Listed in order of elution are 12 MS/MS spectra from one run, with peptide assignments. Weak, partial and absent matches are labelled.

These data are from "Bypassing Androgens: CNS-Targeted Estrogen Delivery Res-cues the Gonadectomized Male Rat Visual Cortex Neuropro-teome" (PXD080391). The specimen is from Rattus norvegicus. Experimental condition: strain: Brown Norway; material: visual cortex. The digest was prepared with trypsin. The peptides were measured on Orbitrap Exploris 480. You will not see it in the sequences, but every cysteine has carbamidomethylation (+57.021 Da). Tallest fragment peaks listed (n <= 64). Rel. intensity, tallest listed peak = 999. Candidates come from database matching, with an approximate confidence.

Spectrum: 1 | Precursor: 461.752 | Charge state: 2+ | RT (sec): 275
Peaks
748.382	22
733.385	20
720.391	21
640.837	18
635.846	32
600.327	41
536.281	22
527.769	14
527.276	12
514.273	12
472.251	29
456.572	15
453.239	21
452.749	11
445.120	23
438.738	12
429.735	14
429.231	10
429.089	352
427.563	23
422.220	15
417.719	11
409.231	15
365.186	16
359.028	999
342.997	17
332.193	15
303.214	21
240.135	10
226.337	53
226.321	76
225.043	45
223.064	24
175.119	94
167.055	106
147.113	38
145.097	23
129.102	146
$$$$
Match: ATGQRPHR, probability 85%
Modified residues: none | Formula: C37H63N17O11 | Matched intensity: 10% | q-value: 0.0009 | Order not fixed by the main ion series: A1-R5, P6-H7
Explained peaks:
175.119  y1+
145.097  a2+
748.382  b7+
720.391  a7+
453.239  parent-NH3++
733.385  y6-NH3+
409.231  y3+
514.273  b5+
417.719  y7-NH3++
452.749  parent-H2O++

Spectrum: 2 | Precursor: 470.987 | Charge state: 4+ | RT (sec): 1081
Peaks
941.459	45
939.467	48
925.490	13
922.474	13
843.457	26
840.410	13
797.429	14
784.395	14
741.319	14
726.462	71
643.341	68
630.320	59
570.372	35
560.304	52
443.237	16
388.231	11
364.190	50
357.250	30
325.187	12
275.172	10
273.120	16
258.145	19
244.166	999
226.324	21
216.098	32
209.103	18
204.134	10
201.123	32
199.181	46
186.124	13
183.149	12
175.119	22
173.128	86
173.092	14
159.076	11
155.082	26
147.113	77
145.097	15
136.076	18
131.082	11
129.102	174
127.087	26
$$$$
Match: ATANRNQAEGAGAAHVSAGK, probability 90%
Modified residues: none | Formula: C75H125N29O28 | Matched intensity: 17% | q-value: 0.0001 | Order not fixed by the main ion series: A1-T2, A3-E9, G10-A11, G12-S17
Explained peaks:
129.102  y1-H2O+
147.113  y1+
155.082  b2-H2O+
258.145  y3-NH3+
145.097  a2+
797.429  y9+
173.092  b2+
925.490  y11+
186.124  y2-H2O+
204.134  y2+
275.172  y3+

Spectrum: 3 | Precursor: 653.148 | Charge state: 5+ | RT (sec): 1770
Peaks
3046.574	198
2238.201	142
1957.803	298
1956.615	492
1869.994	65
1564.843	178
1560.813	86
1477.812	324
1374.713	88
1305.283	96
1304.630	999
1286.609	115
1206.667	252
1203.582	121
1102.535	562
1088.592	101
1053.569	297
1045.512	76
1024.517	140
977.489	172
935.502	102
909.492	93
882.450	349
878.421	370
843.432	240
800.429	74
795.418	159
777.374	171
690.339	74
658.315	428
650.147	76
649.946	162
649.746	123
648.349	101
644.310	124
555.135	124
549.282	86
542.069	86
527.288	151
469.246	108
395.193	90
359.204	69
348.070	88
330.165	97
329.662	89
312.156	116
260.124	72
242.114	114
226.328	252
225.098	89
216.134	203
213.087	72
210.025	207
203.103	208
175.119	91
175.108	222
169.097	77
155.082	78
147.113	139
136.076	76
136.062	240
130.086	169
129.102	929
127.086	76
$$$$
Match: SKSQQQLHSPALSPAHSPAKQPLGKPEQER, probability 90%
Modified residues: none | Formula: C140H229N45O45 | Matched intensity: 28% | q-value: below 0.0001 | Order not fixed by the main ion series: S1-K2, S3-L7, P10-S13, P14-A15, P18-Q21, P22-L23, G24-K25, P26-E29
Explained peaks:
658.315  y5+
1477.812  y13+
1053.569  y9+
843.432  y7+
216.134  b2+
3046.574  y28+
1564.843  y14+
649.946  parent-NH3^5 iso1
527.288  y9++
2238.201  y21+
1024.517  b9+
649.746  parent-NH3^5
469.246  b8++
935.502  y17++
175.119  y1+
329.662  y5++
1374.713  b13-H2O+
1560.813  b15+
650.147  parent-NH3^5 iso2
800.429  b7+
1869.994  y17+
Probably co-isolated: ETVVTSTTEPSR (2+), giving b3+ 330.165, y3+ 359.204, y6+ 690.339, y7+ 777.374, y8+ 878.421, y9+ 977.489, b10+ 1045.512

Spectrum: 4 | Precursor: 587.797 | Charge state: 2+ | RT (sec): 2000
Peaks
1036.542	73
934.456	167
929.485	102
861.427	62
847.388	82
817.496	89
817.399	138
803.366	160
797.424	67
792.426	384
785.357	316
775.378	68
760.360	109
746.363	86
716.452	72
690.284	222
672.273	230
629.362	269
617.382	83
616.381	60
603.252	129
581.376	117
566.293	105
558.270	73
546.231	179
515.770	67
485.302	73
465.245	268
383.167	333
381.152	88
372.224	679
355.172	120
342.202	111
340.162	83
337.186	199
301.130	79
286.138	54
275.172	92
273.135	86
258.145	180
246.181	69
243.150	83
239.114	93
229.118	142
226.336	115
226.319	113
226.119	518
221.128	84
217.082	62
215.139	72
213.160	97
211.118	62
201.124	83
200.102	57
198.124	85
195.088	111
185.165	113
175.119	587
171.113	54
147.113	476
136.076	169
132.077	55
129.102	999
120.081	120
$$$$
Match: KGFDGSPGGPGAK, probability 90%
Modified residues: none | Formula: C51H79N15O17 | Matched intensity: 37% | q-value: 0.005 | Order not fixed by the main ion series: K1-G9, G11-A12
Explained peaks:
129.102  y1-H2O+
372.224  y4+
226.119  PGA internal
147.113  y1+
785.357  b9-H2O+
258.145  y3-NH3+
803.366  b9+
120.081  F immonium
566.293  y7-NH3+
275.172  y3+
201.124  y2-NH3+
775.378  a9+

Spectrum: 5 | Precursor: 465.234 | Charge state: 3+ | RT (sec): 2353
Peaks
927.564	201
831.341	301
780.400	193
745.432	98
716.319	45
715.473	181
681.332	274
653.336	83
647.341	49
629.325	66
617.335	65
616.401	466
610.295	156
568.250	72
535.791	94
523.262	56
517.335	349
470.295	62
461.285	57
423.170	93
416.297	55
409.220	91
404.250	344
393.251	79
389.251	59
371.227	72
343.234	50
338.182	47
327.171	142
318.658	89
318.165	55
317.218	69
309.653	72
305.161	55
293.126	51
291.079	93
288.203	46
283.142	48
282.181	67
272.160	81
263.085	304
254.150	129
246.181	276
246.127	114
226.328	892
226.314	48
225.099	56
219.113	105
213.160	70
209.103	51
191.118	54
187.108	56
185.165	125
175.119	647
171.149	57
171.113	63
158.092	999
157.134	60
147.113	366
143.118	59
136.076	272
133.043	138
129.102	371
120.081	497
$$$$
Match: CLRDGGGDVAFVK, probability 99%
Modified residues: only the fixed ones | Formula: C59H96N18O19S | Matched intensity: 23% | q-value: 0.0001 | Order not fixed by the main ion series: L2-G7, V9-A10
Explained peaks:
120.081  F immonium
129.102  y1-H2O+
147.113  y1+
831.341  b8+
246.181  y2+
133.043  a1+
246.127  a2+
393.251  y3+
282.181  y5++
617.335  y12++
293.126  b5-NH3++
716.319  b7+
Probably co-isolated: LSHANSAVVLSAVK (3+), giving y3+ 317.218, b3+ 338.182, y4+ 404.250, b4+ 409.220, y5+ 517.335, b5+ 523.262, b6+ 610.295, y6+ 616.401, b7+ 681.332, y7+ 715.473, b8+ 780.400

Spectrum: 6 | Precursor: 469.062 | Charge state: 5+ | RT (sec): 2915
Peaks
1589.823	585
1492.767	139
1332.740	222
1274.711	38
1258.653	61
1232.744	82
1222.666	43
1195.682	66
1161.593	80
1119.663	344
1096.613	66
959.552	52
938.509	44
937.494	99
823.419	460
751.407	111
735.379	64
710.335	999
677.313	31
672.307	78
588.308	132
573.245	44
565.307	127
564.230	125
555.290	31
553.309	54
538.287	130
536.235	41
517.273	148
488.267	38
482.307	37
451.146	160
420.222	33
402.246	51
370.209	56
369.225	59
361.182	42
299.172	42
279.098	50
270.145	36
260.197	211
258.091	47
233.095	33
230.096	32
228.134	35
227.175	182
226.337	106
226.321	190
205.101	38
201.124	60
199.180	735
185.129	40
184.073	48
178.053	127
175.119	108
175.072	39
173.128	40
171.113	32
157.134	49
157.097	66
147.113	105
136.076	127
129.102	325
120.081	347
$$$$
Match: GVLGGALAIPCHVHHLRPPPSR, probability 90%
Modified residues: only the fixed ones | Formula: C104H169N35O25S | Matched intensity: 21% | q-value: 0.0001 | Order not fixed by the main ion series: G1-V2, L3-I9, H15-R17, P18-S21
Explained peaks:
1589.823  y13+
129.102  a2+
1332.740  y11+
1492.767  y12+
175.119  y1+
1096.613  y9+
157.097  b2+
1195.682  y10+
553.309  y5+
959.552  y8+
299.172  LGGA internal
228.134  LGG internal
Probably co-isolated: SSLPRPSSILPPR (3+), giving b2+ 175.072, y3+ 369.225, y4+ 482.307, y10+ 1119.663, y11+ 1232.744

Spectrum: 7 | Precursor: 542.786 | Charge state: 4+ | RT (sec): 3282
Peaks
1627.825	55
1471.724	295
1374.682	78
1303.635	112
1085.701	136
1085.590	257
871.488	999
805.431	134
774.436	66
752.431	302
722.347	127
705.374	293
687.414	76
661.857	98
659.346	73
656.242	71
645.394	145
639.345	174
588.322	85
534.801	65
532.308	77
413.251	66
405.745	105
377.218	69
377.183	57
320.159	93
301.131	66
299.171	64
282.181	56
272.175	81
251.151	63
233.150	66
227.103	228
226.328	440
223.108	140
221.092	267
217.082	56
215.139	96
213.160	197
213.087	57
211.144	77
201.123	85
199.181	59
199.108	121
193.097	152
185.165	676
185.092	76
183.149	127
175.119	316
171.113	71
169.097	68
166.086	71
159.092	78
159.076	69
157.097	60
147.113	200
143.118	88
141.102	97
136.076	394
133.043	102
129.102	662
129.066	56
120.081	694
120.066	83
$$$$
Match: WLLQGVPAGTAEEEEARRR, probability 70%
Explained peaks:
175.119  y1+
1471.724  y13+
1303.635  y11+
272.175  a2+
1374.682  y12+
159.092  W immonium
687.414  y5+
413.251  b3+
1627.825  y15+

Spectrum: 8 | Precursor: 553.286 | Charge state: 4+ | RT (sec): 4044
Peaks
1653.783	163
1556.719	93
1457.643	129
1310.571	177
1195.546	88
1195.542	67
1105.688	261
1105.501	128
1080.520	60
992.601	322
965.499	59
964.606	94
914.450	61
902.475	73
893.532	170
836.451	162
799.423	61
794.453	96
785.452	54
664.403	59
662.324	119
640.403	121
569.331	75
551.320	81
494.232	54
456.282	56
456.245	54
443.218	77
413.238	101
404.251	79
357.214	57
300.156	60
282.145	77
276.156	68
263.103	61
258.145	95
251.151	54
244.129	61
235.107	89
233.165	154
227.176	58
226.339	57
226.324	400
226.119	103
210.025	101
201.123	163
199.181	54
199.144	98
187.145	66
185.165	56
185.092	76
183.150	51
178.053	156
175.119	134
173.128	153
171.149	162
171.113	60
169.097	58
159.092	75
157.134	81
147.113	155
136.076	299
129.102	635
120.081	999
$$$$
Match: VKPTTIIFDDDEGDLFKEK, probability 99%
Modified residues: none | Formula: C100H156N22O34 | Matched intensity: 39% | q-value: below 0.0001 | Order not fixed by the main ion series: V1-I6, G13-D14
Explained peaks:
120.081  F immonium
129.102  y1-H2O+
1310.571  y11+
836.451  y7+
147.113  y1+
1457.643  y12+
640.403  b6+
413.238  PTTI internal
258.145  y2-H2O+
1195.546  y10+
551.320  y4+
404.251  y3+
282.145  PTT-H2O internal
276.156  y2+
1080.520  y9+
300.156  PTT internal
965.499  y8+
664.403  y5+

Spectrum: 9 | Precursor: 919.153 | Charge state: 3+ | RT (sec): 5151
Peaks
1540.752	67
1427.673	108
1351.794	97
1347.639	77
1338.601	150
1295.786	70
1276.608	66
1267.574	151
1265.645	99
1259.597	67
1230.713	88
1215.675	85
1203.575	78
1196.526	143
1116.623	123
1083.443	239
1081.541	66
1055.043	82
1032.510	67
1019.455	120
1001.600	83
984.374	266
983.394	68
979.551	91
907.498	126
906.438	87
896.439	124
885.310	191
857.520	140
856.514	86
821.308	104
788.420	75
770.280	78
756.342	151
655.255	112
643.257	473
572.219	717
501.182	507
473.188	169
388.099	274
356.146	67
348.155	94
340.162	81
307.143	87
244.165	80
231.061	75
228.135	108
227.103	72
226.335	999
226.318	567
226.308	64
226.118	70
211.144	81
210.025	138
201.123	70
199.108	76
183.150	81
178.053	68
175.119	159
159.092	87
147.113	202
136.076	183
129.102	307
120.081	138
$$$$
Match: RPDKHFDPFTEGIVDGIVANTLSVK, probability 90%
Modified residues: none | Formula: C124H195N33O38 | Matched intensity: 12% | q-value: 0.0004 | Order not fixed by the main ion series: R1-D7, P8-G12, I17-V24
Explained peaks:
129.102  y1-H2O+
147.113  y1+
120.081  F immonium
896.439  b7+
1116.623  y11+
1427.673  b12+
906.438  b16++
1001.600  y10+
1540.752  b13+

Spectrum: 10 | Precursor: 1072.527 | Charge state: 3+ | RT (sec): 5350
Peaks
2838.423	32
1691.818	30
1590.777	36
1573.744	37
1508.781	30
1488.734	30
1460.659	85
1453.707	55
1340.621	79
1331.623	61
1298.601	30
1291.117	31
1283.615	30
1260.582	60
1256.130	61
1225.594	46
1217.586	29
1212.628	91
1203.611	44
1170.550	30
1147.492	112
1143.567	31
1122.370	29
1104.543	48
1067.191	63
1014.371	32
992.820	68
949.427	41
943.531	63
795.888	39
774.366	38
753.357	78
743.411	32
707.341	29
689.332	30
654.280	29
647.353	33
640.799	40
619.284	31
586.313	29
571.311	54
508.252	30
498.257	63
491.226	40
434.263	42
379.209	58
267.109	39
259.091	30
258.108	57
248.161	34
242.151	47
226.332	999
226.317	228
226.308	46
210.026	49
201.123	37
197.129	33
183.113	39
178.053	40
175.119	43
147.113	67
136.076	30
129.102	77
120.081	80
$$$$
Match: QLHEQAMQFGQLLTHLDTTQQMMASSLK, probability 90%
Modified residues: none | Formula: C137H223N39O44S3 | Matched intensity: 24% | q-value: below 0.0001 | Order not fixed by the main ion series: Q1-L2, Q5-A6, M7-G10, T18-A24, S25-L27
Explained peaks:
120.081  F immonium
1340.621  y12+
129.102  y1-H2O+
147.113  y1+
379.209  b3+
1453.707  y13+
242.151  b2+
1225.594  y11+
434.263  y4+
949.427  b8-NH3+
491.226  b4-NH3+
640.799  b11-H2O++
795.888  y14++
1573.744  y14-NH3+
1590.777  y14+
619.284  b5-NH3+
1691.818  y15+
1170.550  b10+
508.252  b4+
1298.601  b11+
689.332  b6-H2O+
707.341  b6+

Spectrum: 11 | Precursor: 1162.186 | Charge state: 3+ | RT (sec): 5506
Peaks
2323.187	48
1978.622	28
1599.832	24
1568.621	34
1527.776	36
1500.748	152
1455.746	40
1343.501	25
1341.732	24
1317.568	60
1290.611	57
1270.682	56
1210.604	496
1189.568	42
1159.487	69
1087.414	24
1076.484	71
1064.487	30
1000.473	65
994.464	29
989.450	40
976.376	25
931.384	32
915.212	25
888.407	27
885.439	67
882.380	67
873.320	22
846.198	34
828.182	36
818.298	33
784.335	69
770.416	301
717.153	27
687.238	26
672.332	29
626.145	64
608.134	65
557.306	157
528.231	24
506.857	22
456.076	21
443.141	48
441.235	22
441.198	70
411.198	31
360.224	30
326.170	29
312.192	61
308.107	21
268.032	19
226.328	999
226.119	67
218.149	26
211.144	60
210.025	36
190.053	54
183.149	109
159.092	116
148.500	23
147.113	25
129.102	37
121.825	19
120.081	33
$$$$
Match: FCASGPYVGEDCPQWMVPITISTSEDPNQAK, probability 99%
Modified residues: only the fixed ones | Formula: C151H226N38O51S3 | Matched intensity: 25% | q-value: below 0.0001 | Order not fixed by the main ion series: F1-C2, A3-V8, G9-C12, P13-Q14, W15-M16, P18-I19, S24-E25, P27-Q29
Explained peaks:
557.306  y5+
1500.748  y14+
159.092  W immonium
1076.484  y10+
784.335  y7-NH3+
882.380  b8+
312.192  PIT internal
1290.611  y12+
1189.568  y11+
989.450  y9+
129.102  y1-H2O+
1568.621  b14+
120.081  F immonium
411.198  PNQA internal
672.332  y6+
888.407  y8+
218.149  y2+
147.113  y1+
1343.501  b12+
1599.832  y15+
308.107  b2+

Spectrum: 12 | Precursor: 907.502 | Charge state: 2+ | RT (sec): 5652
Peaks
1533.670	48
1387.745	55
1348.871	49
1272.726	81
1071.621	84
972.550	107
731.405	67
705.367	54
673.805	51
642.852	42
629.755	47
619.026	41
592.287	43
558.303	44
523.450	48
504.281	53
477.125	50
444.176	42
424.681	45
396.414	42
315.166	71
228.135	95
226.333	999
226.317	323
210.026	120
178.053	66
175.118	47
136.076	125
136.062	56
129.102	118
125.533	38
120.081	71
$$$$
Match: TVNLDSLVLQQVLESR, probability 90%
Modified residues: none | Formula: C78H136N22O27 | Matched intensity: 13% | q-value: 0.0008 | Order not fixed by the main ion series: T1-N3, L4-L7, L9-Q10, Q11-V12, L13-S15
Explained peaks:
972.550  y8+
1071.621  y9+
315.166  b3+
731.405  y6+
504.281  y4+
175.118  y1+